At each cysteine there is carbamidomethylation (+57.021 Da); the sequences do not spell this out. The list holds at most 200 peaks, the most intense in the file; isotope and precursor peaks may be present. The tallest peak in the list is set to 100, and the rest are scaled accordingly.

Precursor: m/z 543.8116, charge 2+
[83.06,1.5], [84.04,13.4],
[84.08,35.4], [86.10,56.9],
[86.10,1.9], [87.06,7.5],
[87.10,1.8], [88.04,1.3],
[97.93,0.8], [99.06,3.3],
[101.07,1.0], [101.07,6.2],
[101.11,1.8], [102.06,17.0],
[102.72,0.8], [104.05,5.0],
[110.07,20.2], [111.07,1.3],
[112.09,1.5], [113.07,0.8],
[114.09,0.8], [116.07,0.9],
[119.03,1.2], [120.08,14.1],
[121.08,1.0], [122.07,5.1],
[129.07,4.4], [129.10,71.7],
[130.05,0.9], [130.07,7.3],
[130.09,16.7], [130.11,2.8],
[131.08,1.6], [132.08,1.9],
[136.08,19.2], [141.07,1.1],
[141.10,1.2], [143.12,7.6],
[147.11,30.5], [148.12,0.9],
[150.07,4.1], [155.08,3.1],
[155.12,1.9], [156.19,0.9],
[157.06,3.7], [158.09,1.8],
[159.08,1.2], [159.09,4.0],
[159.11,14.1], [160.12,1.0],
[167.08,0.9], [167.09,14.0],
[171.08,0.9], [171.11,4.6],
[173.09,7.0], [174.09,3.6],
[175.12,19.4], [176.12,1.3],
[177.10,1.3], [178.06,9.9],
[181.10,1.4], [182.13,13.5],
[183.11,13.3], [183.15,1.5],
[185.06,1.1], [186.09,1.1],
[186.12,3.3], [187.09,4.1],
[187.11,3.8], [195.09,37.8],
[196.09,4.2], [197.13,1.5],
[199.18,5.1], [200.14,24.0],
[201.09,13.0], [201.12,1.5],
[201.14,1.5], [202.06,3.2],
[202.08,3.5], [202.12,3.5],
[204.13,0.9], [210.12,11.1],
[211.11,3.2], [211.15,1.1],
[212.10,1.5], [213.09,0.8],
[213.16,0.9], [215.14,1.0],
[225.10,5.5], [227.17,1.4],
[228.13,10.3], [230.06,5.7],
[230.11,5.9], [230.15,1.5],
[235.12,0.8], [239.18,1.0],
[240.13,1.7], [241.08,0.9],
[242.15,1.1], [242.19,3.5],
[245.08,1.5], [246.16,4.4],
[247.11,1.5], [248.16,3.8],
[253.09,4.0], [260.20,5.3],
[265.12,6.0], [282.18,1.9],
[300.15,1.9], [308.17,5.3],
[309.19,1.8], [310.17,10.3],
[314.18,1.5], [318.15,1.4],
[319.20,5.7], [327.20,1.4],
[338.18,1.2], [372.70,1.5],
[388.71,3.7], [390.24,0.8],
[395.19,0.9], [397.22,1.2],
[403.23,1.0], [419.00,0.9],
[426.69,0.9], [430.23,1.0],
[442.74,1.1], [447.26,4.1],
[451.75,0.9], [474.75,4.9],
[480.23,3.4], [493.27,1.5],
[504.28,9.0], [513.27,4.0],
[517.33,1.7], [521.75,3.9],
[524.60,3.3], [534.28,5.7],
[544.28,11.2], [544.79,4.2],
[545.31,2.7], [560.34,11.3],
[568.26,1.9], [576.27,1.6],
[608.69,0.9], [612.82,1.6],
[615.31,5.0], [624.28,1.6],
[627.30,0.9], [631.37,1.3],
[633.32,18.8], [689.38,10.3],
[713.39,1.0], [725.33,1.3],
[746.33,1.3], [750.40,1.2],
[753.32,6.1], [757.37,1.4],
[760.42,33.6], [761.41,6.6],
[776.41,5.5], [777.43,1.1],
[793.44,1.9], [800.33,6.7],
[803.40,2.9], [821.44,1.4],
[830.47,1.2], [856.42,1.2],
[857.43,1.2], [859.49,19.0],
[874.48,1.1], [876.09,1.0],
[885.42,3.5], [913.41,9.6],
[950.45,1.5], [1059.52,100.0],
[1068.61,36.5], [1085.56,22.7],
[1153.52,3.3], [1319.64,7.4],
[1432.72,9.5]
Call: QVVAELQATK [almost certain]
Mods: none
Formula: C47H83N13O16
Mass error: +0.5 ppm
Explained intensity: 36%
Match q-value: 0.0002
From protein: Glucosidase 2 subunit beta (NEMVEDRAFT_v1g245724, A7SJQ2)
Observed mass: 1085.609 Da
Peak identities: imm. E-H2O (84.04); imm. K-NH3 (84.08); imm. L/I (86.10); imm. L/I isotope (87.10); a1 (101.07); imm. K (101.11); imm. E (102.06); y1-H2O (129.10); y1-NH3 (130.09); y1 (147.11); y1 isotope (148.12); a2 (200.14); a2 isotope (201.14); b2-H2O (210.12); b2-NH3 (211.11); b2 (228.13); y2-H2O (230.15); y2 (248.16); internal-VAE (300.15); b3-H2O (309.19); b3-NH3 (310.17); y3 (319.20); b3 (327.20); y4-NH3 (430.23); y4 (447.26); y5 (560.34); y6 (689.38); y7 (760.42); y7 isotope (761.41); b8-H2O (821.44); y8 (859.49)

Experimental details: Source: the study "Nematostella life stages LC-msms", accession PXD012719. Derived from Nematostella vectensis. Digested with trypsin. The mass spectrometer was Q Exactive. The software merged each recognised isotope cluster into one peak at charge 1.